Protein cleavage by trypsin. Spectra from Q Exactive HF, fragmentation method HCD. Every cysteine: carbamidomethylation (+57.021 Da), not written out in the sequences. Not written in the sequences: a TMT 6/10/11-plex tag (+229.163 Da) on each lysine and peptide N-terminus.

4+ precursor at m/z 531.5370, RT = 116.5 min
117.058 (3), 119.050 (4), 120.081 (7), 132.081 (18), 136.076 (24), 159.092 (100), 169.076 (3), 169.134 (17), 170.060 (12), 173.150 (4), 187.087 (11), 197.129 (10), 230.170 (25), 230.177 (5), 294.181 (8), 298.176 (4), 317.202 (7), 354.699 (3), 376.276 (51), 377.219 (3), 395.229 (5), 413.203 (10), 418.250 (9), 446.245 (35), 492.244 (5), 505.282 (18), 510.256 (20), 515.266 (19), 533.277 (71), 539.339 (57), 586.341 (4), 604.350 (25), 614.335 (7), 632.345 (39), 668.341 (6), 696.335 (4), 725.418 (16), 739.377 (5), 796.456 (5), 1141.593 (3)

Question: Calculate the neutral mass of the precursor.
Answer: The neutral mass is 2122.119 Da, from (m/z − 1.00728) × 4.

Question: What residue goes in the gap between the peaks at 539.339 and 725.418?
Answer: Gap of 186.079 observed, consistent with residue mass 186.079 for tryptophan (W).

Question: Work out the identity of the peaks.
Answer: 376.28: y1, 539.34: y2, 725.42: y3, 796.46: y4, 317.20: b1, 446.25: b2, 533.28: b3, 632.35: b4, 1141.59: b9, 354.70: y3-NH3++, 515.27: b3-H2O, 614.34: b4-H2O, 418.25: a2, 505.28: a3, 604.35: a4, 169.13: int(VP-CO), 197.13: int(VP), 294.18: int(VPP), 298.18: int(PVT), 395.23: int(PPVT), 413.20: int(ESVP), 510.26: int(PPVTD), 696.34: int(PPVTDW), 136.08: imm. Y, 159.09: imm. W, 230.17: cleaved tag

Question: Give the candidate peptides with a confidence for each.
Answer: SESVPPVTDWAWYK
Assignment confidence: 99%